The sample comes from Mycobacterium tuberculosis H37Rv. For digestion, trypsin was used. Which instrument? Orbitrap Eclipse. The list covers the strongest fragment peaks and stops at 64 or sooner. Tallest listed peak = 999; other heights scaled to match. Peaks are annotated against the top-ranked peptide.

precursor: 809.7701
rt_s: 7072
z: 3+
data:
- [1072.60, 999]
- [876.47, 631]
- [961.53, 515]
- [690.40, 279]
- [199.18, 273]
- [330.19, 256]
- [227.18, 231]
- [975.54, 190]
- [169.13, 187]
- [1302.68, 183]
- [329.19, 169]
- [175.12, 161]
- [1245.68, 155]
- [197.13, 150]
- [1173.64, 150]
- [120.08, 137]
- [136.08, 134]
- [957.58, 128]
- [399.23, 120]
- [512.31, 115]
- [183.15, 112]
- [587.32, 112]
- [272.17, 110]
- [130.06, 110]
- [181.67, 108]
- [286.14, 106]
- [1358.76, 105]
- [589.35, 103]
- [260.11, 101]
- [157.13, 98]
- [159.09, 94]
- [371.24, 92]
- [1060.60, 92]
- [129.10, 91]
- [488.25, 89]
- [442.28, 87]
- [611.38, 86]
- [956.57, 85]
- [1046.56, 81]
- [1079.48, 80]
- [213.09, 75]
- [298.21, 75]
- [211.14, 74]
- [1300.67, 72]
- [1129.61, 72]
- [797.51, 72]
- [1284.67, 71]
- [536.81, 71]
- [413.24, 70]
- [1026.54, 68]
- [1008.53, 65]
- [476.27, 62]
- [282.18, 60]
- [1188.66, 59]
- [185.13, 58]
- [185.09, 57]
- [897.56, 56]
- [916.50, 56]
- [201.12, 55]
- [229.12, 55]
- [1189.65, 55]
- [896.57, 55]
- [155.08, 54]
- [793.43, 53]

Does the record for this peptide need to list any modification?
No.

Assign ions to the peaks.
175.12 y1 +R; 272.17 y2 +P; 329.19 y3 +G; 442.28 y4 +L; 589.35 y5 +F; 690.40 y6 +T; 876.47 y7 +W; 975.54 y8 +V; 1072.60 y9 +P; 536.81 y9^2; 1173.64 y10 +T; 587.32 y10^2; 1302.68 y11 +E; 227.18 b2 +LL; 512.31 b5 +VDA; 611.38 b6 +V; 1026.54 b10; 1284.67 y11-H2O; 1008.53 b10-H2O; 199.18 a2; 155.08 GP internal; 169.13 PV-CO internal; 197.13 PV internal; 201.12 VE-CO internal; 229.12 VE internal; 286.14 VDA internal; 399.23 LVDA internal; 120.08 imm. F; 159.09 imm. W

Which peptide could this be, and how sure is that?
  LLVDAVEQTGVETPVWTFLGPR (0.99)

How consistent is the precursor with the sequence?
Theory gives m/z 809.7688; the error is then +1.6 ppm.